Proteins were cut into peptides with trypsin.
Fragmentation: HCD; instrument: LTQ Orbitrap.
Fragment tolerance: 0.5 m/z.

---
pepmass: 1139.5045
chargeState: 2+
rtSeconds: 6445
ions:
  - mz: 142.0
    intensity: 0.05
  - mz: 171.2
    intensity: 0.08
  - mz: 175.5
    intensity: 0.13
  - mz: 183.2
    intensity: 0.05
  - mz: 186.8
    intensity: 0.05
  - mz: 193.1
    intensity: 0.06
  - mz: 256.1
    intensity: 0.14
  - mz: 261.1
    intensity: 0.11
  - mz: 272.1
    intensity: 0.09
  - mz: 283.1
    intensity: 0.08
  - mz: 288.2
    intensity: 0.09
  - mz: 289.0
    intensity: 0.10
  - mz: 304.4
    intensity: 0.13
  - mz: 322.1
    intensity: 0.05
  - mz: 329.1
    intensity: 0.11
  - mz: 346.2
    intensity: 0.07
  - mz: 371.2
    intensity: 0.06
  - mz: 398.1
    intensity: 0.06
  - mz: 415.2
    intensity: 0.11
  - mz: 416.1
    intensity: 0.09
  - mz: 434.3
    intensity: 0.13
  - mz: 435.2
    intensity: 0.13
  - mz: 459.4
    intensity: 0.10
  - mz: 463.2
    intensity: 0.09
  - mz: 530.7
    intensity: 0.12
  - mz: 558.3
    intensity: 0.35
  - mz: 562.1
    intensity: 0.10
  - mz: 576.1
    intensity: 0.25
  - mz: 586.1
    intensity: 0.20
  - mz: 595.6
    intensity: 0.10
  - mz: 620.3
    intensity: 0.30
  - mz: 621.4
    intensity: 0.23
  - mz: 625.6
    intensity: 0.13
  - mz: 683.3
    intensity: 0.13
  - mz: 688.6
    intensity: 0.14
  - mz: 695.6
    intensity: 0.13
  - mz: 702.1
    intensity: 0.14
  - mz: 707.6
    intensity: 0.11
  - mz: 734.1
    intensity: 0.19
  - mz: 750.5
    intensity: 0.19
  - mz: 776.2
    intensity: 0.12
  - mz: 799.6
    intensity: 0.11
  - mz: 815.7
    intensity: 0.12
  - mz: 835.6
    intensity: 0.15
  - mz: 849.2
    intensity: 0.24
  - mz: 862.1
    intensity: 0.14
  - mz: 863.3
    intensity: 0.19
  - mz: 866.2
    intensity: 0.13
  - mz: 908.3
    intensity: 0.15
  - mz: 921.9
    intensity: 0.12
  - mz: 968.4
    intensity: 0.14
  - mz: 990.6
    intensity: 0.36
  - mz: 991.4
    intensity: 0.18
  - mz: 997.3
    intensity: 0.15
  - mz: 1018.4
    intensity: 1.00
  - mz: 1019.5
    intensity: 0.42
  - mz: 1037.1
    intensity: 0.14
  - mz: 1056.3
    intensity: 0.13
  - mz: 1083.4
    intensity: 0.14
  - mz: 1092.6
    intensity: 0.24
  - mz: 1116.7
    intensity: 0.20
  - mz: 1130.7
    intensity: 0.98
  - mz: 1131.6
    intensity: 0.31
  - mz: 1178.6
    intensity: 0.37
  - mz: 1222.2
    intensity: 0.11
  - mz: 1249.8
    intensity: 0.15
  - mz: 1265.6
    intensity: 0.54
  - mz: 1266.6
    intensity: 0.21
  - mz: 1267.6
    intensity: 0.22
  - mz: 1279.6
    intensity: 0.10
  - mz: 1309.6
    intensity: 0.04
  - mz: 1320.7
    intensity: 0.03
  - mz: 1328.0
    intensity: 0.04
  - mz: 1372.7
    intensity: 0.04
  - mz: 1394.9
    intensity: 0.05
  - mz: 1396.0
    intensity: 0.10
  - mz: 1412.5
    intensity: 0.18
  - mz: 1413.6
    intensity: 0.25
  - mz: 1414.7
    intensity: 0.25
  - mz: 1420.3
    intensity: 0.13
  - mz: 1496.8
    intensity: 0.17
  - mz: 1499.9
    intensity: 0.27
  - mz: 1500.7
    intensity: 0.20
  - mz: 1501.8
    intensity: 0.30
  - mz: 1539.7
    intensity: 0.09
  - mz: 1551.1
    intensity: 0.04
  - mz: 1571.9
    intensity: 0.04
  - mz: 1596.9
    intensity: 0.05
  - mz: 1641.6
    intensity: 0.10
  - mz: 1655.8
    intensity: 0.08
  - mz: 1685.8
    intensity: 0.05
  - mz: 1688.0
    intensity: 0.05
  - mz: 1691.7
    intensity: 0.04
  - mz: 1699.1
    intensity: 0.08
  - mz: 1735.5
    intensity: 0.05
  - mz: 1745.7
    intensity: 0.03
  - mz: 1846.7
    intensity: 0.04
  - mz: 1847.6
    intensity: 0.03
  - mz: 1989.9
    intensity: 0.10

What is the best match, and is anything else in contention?
  QC[Carbamidomethyl]GSC[Carbamidomethyl]WSFSSTGALEGQLFR (confidence 99%)

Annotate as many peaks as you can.
322.1 = y2+, 435.2 = y3+, 620.3 = y5+, 990.6 = y9+, 1178.6 = y11+, 1265.6 = y12+, 1412.5 = y13+, 1499.9 = y14+, 750.5 = y14++, 1685.8 = y15+, 1989.9 = y18+, 289.0 = b2+, 346.2 = b3+, 866.2 = b7+, 272.1 = b2-NH3+, 329.1 = b3-NH3+, 415.2 = b4-H2O+, 576.1 = b5-NH3+, 849.2 = b7-NH3+, 1083.4 = b9-NH3+, 1641.6 = b15-NH3+, 261.1 = a2+, 1130.7 = parent-H2O++, 991.4 = y9+ M+1, 1266.6 = y12+ M+1, 1500.7 = y14+ M+1

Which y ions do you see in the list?
y2, y3, y5, y9, y11, y12, y13, y14, y15 and y18.

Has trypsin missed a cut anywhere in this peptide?
There are none.

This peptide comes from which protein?
Cathepsin Lb (ctslb, F1R7B3), residues 151 to 170; the same sequence is also encoded elsewhere (other genes: 8).

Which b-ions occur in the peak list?
b2, b3 and b7.